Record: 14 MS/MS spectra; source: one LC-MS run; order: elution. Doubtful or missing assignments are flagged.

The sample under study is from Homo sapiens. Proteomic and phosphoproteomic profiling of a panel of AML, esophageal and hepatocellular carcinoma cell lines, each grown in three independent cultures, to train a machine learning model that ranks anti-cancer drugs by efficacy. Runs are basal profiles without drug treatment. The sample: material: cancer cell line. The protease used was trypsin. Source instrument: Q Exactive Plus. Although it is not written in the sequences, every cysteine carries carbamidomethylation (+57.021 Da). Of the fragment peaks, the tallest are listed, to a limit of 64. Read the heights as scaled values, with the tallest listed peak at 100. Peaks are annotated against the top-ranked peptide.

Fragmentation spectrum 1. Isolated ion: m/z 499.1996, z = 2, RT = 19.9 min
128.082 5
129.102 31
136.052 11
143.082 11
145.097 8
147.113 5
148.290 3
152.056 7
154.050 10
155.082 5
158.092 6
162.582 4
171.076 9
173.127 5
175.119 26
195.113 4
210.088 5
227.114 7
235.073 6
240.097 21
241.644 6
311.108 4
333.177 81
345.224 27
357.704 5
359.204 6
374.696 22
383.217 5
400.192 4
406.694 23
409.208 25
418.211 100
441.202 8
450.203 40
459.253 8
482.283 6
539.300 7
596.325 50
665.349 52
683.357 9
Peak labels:
mz,ion
175.12,y1
345.22,y3
482.28,y4
241.64,y4 2+
539.30,y5
596.33,y6
235.07,b2
158.09,y1-NH3
665.35,y7-H3PO4
333.18,y7-H3PO4 2+
406.69,y8-H3PO4 2+
171.08,b2-CH4SO
Proposed sequence: SM[+15.9949]S[+79.9663]GGHGLR
Chance of being right: 0.99
Bond coverage: 6 of 8

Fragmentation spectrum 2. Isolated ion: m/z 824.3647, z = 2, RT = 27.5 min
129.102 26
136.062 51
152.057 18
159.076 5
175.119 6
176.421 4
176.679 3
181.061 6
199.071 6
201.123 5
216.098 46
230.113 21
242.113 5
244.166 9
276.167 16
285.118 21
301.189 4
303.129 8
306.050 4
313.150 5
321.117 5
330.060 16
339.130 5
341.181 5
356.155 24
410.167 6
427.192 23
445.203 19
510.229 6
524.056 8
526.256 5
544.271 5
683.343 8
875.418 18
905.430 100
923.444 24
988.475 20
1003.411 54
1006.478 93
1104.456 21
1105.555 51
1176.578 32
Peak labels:
mz,ion
175.12,y1
276.17,y2
1003.41,y9
1104.46,y10
216.10,b2
303.13,b3
445.20,b5
544.27,b6
905.43,y9-H3PO4
1006.48,y10-H3PO4
1105.56,y11-H3PO4
1176.58,y12-H3PO4
199.07,b2-NH3
285.12,b3-H2O
356.16,b4-H2O
427.19,b5-H2O
526.26,b6-H2O
159.08,SA internal
201.12,VT internal
230.11,SAA internal
Proposed sequence: SQSAAVTPSSTTSS[+79.9663]TR
Chance of being right: 0.30
Runners-up: SQSAAVTPSS[+79.9663]TTSSTR - 0.15; SQSAAVTPSSTTS[+79.9663]STR - 0.15; SQSAAVTPSST[+79.9663]TSSTR - 0.10

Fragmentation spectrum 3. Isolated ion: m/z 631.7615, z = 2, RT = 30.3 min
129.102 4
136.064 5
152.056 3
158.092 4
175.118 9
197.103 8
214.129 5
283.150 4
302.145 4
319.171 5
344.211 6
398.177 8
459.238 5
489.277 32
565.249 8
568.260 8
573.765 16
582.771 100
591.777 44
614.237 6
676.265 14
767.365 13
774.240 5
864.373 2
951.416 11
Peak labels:
mz,ion
175.12,y1
319.17,y3
489.28,y5
767.37,y7
214.13,b2
774.24,b6
158.09,y1-NH3
302.15,y3-NH3
951.42,y9-H3PO4
197.10,b2-NH3
283.15,b3-H3PO4
398.18,b4-H3PO4
676.27,b6-H3PO4
582.77,prec-H3PO4 2+
Proposed sequence: GRS[+79.9663]DYDGIGSR
Chance of being right: 0.99
Bond coverage: 5 of 10

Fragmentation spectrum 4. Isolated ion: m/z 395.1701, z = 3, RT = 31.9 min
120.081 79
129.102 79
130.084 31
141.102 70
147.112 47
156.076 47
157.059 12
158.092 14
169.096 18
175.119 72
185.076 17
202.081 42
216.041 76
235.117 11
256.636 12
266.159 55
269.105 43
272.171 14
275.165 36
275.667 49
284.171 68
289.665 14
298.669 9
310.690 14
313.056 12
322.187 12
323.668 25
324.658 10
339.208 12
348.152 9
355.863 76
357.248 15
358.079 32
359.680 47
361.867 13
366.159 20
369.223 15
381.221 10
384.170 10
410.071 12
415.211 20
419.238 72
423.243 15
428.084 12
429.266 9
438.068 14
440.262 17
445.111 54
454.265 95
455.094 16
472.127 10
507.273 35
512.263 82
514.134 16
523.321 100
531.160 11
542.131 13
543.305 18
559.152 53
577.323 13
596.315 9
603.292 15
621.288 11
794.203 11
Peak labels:
mz,ion
147.11,y1
284.17,y2
415.21,y3
512.26,y4
256.64,y4 2+
366.16,y8 3+
202.08,b2
445.11,b3
559.15,b4
129.10,y1-H2O
130.08,y1-NH3
266.16,y2-H2O
428.08,b3-NH3
542.13,b4-NH3
531.16,a4
216.04,immonium Y(ph)
Proposed sequence: SNY[+79.9663]NLPMHK
Chance of being right: 0.99
Bond coverage: 8 of 8

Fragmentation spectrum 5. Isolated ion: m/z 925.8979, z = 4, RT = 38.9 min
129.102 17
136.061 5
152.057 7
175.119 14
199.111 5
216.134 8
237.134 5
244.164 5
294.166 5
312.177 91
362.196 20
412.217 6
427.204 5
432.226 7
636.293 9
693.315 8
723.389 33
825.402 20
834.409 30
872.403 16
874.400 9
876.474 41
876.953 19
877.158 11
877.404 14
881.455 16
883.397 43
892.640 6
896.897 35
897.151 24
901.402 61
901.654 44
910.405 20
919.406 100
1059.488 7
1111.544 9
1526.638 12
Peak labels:
mz,ion
175.12,y1
312.18,y2
427.20,y3
723.39,y6
362.20,y6 2+
881.46,y8
1111.54,y10
693.32,y13 2+
919.41,y17 2+
216.13,b2
636.29,b11 2+
294.17,y2-H2O
910.41,y17-H2O 2+
199.11,b2-NH3
432.23,b4-H3PO4
883.40,b17-H3PO4 2+
901.40,prec-H3PO4 4+
412.22,PAKD internal
901.65,prec-H3PO4 4+ iso1
Proposed sequence: KSS[+79.9663]FNVSDVARPEAAGS[+79.9663]PPEEGGCTEGTPAKDHR
Chance of being right: 0.40
Runners-up: KSSFNVS[+79.9663]DVARPEAAGS[+79.9663]PPEEGGCTEGTPAKDHR - 0.30; KS[+79.9663]SFNVSDVARPEAAGS[+79.9663]PPEEGGCTEGTPAKDHR - 0.10; KSS[+79.9663]FNVS[+79.9663]DVARPEAAGSPPEEGGCTEGTPAKDHR - 0.05

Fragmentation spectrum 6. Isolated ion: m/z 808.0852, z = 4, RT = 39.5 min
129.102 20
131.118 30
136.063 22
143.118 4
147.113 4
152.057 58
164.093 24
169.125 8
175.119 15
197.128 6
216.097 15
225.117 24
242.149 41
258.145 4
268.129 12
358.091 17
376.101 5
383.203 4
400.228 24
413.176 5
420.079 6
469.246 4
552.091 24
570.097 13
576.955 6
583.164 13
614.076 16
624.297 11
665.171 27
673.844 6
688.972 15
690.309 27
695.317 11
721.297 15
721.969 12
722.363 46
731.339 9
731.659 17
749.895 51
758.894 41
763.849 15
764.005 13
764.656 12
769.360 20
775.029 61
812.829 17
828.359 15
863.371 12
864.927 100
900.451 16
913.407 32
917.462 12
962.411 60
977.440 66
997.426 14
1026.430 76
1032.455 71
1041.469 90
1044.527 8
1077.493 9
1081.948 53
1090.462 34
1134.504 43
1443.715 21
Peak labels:
mz,ion
147.11,y1
690.31,y6
1077.49,y10
1134.50,y11
624.30,y12 2+
673.84,y13 2+
1443.72,y14
722.36,y14 2+
864.93,y17 2+
576.96,y17 3+
900.45,y18 2+
695.32,y29 4+
129.10,y1-H2O
258.15,y2-H2O
665.17,b6-H3PO4
413.18,PGGSN internal
Proposed sequence: S[+79.9663]HM[+15.9949]SGS[+79.9663]PGPGGSNTAPSTPVIGGSDKPGMEEK
Chance of being right: 0.60
Runners-up: S[+79.9663]HM[+15.9949]S[+79.9663]GSPGPGGSNTAPSTPVIGGSDKPGMEEK - 0.15; SHM[+15.9949]S[+79.9663]GS[+79.9663]PGPGGSNTAPSTPVIGGSDKPGMEEK - 0.10

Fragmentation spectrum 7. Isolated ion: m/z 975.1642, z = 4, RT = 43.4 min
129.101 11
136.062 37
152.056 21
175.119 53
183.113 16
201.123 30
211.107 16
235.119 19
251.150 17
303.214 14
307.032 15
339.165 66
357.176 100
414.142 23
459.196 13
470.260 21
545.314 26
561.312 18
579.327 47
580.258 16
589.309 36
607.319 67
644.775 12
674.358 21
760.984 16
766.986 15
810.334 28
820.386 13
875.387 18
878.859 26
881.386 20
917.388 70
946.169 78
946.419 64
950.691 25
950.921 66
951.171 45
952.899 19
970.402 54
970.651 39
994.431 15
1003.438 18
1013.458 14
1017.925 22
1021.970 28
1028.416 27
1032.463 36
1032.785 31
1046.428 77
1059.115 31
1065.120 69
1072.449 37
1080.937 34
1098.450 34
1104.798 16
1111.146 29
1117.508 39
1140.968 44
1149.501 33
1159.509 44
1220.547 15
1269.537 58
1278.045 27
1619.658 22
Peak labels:
mz,ion
175.12,y1
303.21,y2
545.31,y4
674.36,y5
917.39,y6
459.20,y6 2+
1046.43,y7
1159.51,y8
580.26,y8 2+
644.78,y9 2+
1619.66,y12
810.33,y12 2+
878.86,y13 2+
357.18,b3
470.26,b4
607.32,b5
1149.50,b10
994.43,b26 3+
1028.42,y7-H2O
1072.45,y17-H3PO4 2+
1140.97,y18-H3PO4 2+
1269.54,y21-H3PO4 2+
211.11,b2-H2O
339.17,b3-H2O
589.31,b5-H2O
1003.44,b9-H2O
820.39,b15-NH3 2+
201.12,a2
579.33,a5
970.65,prec-H2O 4+
235.12,HP internal
251.15,IH internal
Proposed sequence: EVQIHPDSDQISGLHGNS[+79.9663]FHSEDEIEY[+79.9663]ENQKR
Chance of being right: 0.98
Bond coverage: 14 of 31

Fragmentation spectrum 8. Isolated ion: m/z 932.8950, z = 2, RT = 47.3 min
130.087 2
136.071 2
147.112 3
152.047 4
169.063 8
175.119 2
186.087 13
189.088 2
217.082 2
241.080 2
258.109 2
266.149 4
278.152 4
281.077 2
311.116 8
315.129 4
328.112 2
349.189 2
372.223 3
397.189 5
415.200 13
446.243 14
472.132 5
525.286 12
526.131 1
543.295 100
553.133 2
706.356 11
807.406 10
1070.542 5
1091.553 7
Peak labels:
mz,ion
147.11,y1
278.15,y2
349.19,y3
446.24,y4
543.30,y5
706.36,y6
807.41,y7
1091.55,y10
186.09,b2
315.13,b3
130.09,y1-NH3
169.06,b2-NH3
258.11,QE internal
266.15,PPA internal
397.19,PPAM internal
Proposed sequence: GQES[+79.9663]EYGNITYPPAMK
Chance of being right: 0.75
Runners-up: GQESEY[+79.9663]GNITYPPAMK - 0.25

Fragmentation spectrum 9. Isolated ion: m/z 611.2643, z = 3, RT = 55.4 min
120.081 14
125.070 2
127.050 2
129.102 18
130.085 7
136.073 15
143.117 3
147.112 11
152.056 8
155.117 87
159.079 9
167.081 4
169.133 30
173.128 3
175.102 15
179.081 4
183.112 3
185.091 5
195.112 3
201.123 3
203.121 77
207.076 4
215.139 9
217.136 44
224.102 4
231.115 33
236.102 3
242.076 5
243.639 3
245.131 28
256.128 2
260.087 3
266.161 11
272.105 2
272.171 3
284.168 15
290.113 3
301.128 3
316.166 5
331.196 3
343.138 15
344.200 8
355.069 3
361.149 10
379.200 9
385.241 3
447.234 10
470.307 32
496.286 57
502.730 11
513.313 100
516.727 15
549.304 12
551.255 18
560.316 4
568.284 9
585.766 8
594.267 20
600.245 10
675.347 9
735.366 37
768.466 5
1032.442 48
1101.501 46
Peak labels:
mz,ion
147.11,y1
284.17,y2
447.23,y3
560.32,y4
675.35,y5
600.25,y9 2+
231.12,b2
344.20,b3
129.10,y1-H2O
130.09,y1-NH3
266.16,y2-H2O
502.73,y8-H3PO4 2+
1101.50,y9-H3PO4
551.26,y9-H3PO4 2+
203.12,a2
256.13,ASP internal
316.17,LMA internal
Proposed sequence: VMLMASPS[+79.9663]MEDLYHK
Chance of being right: 0.99
Bond coverage: 8 of 14

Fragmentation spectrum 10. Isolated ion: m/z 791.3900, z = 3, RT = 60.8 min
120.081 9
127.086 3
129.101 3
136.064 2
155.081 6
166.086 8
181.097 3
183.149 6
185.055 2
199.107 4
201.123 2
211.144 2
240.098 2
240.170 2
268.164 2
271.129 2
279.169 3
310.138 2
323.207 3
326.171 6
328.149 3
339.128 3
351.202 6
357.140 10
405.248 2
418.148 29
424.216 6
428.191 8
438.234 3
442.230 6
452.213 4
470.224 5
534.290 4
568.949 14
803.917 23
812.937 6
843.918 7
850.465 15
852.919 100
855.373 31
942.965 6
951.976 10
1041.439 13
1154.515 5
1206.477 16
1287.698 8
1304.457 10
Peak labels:
mz,ion
418.15,y2
855.37,y6
428.19,y6 2+
1041.44,y8
1154.52,y9
852.92,y15 2+
951.98,y17 2+
357.14,b4
470.22,b5
843.92,y15-H2O 2+
942.97,y17-H2O 2+
185.06,b2-H2O
339.13,b4-H2O
452.21,b5-H2O
442.23,a5
127.09,GP-CO internal
155.08,GP internal
181.10,PT-H2O internal
183.15,PL-CO internal
199.11,PT internal
201.12,SL internal
211.14,PL internal
268.16,GPL internal
323.21,PPK internal
351.20,PPGV internal
438.23,PPKD internal
Proposed sequence: DSGPLPTPPGVSLLGEPPKDY[+79.9663]R
Chance of being right: 0.90
Bond coverage: 7 of 21

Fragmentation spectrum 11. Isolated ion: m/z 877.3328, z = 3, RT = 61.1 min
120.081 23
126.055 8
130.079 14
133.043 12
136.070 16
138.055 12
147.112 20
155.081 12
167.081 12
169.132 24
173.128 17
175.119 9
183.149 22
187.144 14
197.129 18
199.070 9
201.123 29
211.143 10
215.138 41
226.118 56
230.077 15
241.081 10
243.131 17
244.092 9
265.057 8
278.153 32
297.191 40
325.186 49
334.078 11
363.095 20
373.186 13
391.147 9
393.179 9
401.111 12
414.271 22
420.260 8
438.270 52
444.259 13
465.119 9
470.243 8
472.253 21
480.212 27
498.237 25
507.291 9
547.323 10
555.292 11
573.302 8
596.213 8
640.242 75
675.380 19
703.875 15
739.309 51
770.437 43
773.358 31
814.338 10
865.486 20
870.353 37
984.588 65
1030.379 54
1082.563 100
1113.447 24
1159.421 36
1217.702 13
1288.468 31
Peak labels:
mz,ion
147.11,y1
278.15,y2
393.18,y3
480.21,y4
640.24,y5
739.31,y6
870.35,y7
1030.38,y8
1159.42,y9
1288.47,y10
265.06,b2
596.21,b5
167.08,b2-H3PO4
334.08,b3-H2O
465.12,b4-H2O
498.24,b5-H3PO4
814.34,b8-H3PO4
363.10,CSD internal
391.15,CMV internal
133.04,immonium C(cam)
Proposed sequence: S[+79.9663]PSMISNDSETLEECMVCSDMK
Chance of being right: 0.98
Bond coverage: 12 of 21

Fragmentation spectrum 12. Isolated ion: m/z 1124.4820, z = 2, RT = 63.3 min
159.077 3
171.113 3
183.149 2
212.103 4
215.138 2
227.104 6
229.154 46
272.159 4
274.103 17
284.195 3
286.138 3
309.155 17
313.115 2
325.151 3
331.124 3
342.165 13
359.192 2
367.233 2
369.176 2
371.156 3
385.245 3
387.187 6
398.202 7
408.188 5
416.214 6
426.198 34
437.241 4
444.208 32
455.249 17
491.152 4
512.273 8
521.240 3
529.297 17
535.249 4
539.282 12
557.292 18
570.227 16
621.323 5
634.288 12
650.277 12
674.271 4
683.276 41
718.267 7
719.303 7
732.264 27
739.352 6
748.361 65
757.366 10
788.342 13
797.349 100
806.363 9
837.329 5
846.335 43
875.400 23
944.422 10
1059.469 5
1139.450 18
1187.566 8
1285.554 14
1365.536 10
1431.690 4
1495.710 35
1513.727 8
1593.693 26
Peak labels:
mz,ion
570.23,y4
797.35,y6
416.21,b4
1139.45,b10
398.20,b4-H2O
521.24,b10-H3PO4 2+
159.08,a2
Proposed sequence: ADTKAQT[+79.9663]DIDSPQNLVT[+79.9663]DR
Chance of being right: 0.25
Runners-up: PYQCKECGKAYSFS[+79.9663]SSLR - 0.10; ADTKAQT[+79.9663]DIDS[+79.9663]PQNLVTDR - 0.10; ADTKAQTDIDS[+79.9663]PQNLVT[+79.9663]DR - 0.10

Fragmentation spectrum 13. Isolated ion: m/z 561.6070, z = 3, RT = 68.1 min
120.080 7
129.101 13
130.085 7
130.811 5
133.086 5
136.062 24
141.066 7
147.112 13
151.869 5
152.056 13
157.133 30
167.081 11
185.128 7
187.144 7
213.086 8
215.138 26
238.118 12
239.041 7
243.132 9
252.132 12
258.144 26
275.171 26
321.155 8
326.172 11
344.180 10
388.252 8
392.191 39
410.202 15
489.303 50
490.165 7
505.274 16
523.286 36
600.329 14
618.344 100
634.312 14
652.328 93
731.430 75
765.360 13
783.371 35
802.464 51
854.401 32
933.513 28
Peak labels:
mz,ion
147.11,y1
275.17,y2
388.25,y3
489.30,y4
618.34,y5
731.43,y6
802.46,y7
933.51,y8
239.04,b2
129.10,y1-H2O
130.09,y1-NH3
258.14,y2-NH3
600.33,y5-H2O
141.07,b2-H3PO4
238.12,b3-H3PO4
410.20,b5-H3PO4
490.17,b5-H2O
523.29,b6-H3PO4
652.33,b7-H3PO4
783.37,b8-H3PO4
854.40,b9-H3PO4
157.13,AI-CO internal
185.13,AI internal
187.14,TI-CO internal
215.14,TI internal
243.13,IE internal
326.17,TIE-H2O internal
344.18,TIE internal
Proposed sequence: AS[+79.9663]PATIEMAIETLQK
Chance of being right: 0.95
Bond coverage: 9 of 14

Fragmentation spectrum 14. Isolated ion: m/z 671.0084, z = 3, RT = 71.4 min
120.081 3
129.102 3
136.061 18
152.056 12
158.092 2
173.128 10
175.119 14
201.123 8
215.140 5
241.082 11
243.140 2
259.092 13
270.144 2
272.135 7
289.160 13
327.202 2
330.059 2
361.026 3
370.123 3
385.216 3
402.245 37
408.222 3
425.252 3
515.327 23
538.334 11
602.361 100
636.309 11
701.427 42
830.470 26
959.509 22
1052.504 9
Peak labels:
mz,ion
175.12,y1
289.16,y2
402.25,y3
515.33,y4
602.36,y5
701.43,y6
830.47,y7
959.51,y8
636.31,b5
1052.50,b9
158.09,y1-NH3
272.14,y2-NH3
385.22,y3-NH3
425.25,b4-H3PO4
538.33,b5-H3PO4
173.13,IS-CO internal
201.12,IS internal
241.08,EE-H2O internal
259.09,EE internal
Proposed sequence: KNS[+79.9663]LISSLEEEVSILNR
Chance of being right: 0.95
Bond coverage: 9 of 16